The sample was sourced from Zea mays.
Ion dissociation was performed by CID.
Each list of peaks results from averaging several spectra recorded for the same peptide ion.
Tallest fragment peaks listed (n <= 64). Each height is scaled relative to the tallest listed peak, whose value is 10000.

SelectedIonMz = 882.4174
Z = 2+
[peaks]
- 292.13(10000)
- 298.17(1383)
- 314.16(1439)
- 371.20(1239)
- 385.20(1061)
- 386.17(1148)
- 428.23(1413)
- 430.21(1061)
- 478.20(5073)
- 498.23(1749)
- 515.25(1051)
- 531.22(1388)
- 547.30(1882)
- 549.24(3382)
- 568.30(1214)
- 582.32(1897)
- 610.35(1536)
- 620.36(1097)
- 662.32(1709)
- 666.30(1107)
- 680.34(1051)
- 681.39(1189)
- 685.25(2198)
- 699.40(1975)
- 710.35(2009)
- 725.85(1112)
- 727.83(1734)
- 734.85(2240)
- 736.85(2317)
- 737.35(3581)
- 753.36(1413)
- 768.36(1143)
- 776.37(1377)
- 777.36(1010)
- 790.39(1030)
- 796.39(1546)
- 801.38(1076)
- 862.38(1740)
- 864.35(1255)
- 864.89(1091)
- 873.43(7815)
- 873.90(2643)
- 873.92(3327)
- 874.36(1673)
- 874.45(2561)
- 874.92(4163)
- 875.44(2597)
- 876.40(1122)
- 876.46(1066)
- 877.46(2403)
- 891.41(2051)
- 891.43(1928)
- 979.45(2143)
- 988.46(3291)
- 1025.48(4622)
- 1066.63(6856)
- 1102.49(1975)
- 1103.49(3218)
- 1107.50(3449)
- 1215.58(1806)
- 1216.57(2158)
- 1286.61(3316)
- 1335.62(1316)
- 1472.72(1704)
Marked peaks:
b(2) 292.13
int. WAL 371.20
int. QWA 386.17
b(3) 478.20
b(4)-H2O 531.22
y(5) 547.30
b(4) 549.24
b(5) 662.32
y(6) 710.35
y(12)-H2O++ 727.83
y(12)++ 736.85
y(12)++ M+1 737.35
b(6) 776.37
b(6) M+1 777.36
y(7) 873.43
p-NH3++ 873.90
b(7)-NH3 874.36
b(7) 891.41
y(8) 988.46
y(9) 1102.49
y(10) 1215.58
y(10) M+1 1216.57
y(11) 1286.61
y(12) 1472.72
Rank 1: YQWALNDYYETIGK (confidence 99%)
Intensity explained: 46%; Residues the ladder does not order: Y1-Q2, E10-K14